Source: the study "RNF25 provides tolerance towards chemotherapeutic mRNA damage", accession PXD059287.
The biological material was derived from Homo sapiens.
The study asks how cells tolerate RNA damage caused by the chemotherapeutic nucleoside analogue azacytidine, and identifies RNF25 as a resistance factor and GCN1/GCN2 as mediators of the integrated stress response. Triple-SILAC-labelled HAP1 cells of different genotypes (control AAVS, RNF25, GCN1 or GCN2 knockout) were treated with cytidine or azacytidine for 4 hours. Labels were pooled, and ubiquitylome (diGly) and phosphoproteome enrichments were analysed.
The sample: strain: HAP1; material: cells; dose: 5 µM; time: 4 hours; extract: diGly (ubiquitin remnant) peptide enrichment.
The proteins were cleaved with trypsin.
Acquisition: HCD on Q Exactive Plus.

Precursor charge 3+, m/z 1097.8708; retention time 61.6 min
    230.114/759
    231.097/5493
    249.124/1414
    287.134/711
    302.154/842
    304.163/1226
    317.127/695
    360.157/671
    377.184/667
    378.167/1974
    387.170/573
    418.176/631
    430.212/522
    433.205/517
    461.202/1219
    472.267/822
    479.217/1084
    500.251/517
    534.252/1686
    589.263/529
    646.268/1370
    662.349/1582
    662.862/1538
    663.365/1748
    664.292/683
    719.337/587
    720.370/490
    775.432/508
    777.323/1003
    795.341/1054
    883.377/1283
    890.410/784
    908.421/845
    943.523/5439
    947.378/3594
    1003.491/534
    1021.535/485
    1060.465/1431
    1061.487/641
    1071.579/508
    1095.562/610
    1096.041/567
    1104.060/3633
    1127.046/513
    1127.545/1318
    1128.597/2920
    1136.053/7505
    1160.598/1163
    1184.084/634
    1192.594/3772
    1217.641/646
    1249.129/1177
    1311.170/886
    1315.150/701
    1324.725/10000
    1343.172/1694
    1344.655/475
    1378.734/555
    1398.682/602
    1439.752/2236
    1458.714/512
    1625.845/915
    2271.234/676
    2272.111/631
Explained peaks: 304.163 is y2+ | 433.205 is y3+ | 534.252 is y4+ | 662.349 is y5+ | 775.432 is y6+ | 943.523 is y8+ | 472.267 is y8++ | 1071.579 is y9+ | 1128.597 is y10+ | 1324.725 is y12+ | 662.862 is y12++ | 1439.752 is y13+ | 720.370 is y13++ | 1625.845 is y15+ | 1136.053 is y21++ | 1192.594 is y22++ | 1249.129 is y23++ | 1343.172 is y25++ | 231.097 is b2+ | 378.167 is b3+ | 479.217 is b4+ | 664.292 is b6+ | 795.341 is b7+ | 908.421 is b8+ | 287.134 is y2-NH3+ | 1104.060 is y21-CH4SO++ | 1127.046 is y21-H2O++ | 1127.545 is y21-NH3++ | 1160.598 is y22-CH4SO++ | 1184.084 is y22-NH3++ | 1311.170 is y25-CH4SO++ | 1398.682 is y26-NH3++ | 360.157 is b3-H2O+ | 461.202 is b4-H2O+ | 589.263 is b5-H2O+ | 777.323 is b7-H2O+ | 890.410 is b8-H2O+ | 1003.491 is b9-H2O+ | 230.114 is int. TQ | 249.124 is int. FT | 302.154 is int. GMI | 317.127 is int. QGM | 377.184 is int. FTQ | 418.176 is int. TQGM | 430.212 is int. QGMI | 663.365 is y12++ isotope
Peptide matches:
1. TEFTQGMILPTM[+15.9949]NGESVDPVGQPALKTEER (secure)
PTMs: oxidation on M12; Elemental formula: C140H227N37O50S2; Calculated monoisotopic mass: 3290.5799 Da; Error: +3.2 ppm; Bonds covered: 19 of 29; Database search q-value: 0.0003; Protein match: Activator of 90 kDa heat shock protein ATPase homolog 1 (AHSA1, O95433); Organism: Homo sapiens; Measured neutral mass: 3290.591 Da; Residues whose order the peaks leave open: T1-E2, P10-E15, S16-V17, P19-V20, P23-A24, E29-R30